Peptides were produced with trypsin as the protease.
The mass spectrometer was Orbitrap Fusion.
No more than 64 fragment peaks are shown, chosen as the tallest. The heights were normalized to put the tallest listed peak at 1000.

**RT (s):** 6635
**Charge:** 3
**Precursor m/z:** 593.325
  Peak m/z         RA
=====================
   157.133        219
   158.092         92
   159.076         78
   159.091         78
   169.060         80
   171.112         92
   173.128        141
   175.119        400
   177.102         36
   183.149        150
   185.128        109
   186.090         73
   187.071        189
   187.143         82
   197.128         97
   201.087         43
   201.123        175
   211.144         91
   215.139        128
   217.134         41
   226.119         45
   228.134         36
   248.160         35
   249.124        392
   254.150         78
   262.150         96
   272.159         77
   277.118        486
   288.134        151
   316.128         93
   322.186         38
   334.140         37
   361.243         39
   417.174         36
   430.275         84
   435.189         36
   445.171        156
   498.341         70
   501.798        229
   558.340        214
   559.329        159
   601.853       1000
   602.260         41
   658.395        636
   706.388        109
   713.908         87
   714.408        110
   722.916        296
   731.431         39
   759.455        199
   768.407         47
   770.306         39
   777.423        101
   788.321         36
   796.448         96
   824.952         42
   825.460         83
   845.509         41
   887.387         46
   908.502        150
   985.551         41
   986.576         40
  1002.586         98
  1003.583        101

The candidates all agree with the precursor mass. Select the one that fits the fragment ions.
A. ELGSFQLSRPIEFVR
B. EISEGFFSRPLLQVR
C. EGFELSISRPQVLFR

Candidate C: EGFELSISRPQVLFR. Matched ions (b and y): 4 for A, 4 for B and 13 for C.

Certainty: confident
Peak labels: 158.09 is y1-17, 159.08 is a2, 169.06 is b2-18, 173.13 is internal-LS-28, 175.12 is y1, 187.07 is b2, 201.12 is internal-LS, 226.12 is internal-PQ, 228.13 is internal-QV, 249.12 is internal-FE-28, 277.12 is internal-FE, 316.13 is b3-18, 322.19 is y2, 334.14 is b3, 445.17 is b4-18, 501.80 is y8^2+, 558.34 is y9^2+, 601.85 is y10^2+, 658.40 is y11^2+, 713.91 is y12-18^2+, 714.41 is y12-17^2+, 722.92 is y12^2+, 759.46 is y6, 796.45 is y13^2+, 824.95 is y14^2+, 985.55 is y8-17, 1002.59 is y8, 1003.58 is y8 M+1